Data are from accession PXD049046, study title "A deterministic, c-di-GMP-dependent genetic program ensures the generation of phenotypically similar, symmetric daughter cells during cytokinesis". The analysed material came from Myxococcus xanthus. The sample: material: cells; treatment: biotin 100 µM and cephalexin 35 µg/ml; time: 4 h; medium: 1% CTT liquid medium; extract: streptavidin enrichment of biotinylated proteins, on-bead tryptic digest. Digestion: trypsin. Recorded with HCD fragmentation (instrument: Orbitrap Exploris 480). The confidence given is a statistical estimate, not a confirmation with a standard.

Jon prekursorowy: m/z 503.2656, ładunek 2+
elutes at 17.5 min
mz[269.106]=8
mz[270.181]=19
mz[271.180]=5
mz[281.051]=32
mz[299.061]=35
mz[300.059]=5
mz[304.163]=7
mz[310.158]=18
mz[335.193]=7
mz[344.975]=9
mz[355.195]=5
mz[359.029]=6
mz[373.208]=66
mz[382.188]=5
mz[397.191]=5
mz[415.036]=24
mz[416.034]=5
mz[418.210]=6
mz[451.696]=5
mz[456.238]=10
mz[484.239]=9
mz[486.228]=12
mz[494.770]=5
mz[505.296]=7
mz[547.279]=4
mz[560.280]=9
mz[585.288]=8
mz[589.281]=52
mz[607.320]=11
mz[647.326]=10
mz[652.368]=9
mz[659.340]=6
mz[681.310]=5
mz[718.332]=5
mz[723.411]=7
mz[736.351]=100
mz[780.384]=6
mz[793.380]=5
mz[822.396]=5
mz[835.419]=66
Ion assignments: 373.208 -> y3 | 589.281 -> y5 | 736.351 -> y6 | 835.419 -> y7 | 418.210 -> y7^2+ | 270.181 -> b3 | 355.195 -> y3-H2O | 484.239 -> y4-H2O
Sequence: GIVFSEPEK
Match confidence: 0.99
Other possibilities: n/a
Chemical formula: C46H72N10O15; Precursor mass error: -1.2 ppm; Matched intensity: 52%; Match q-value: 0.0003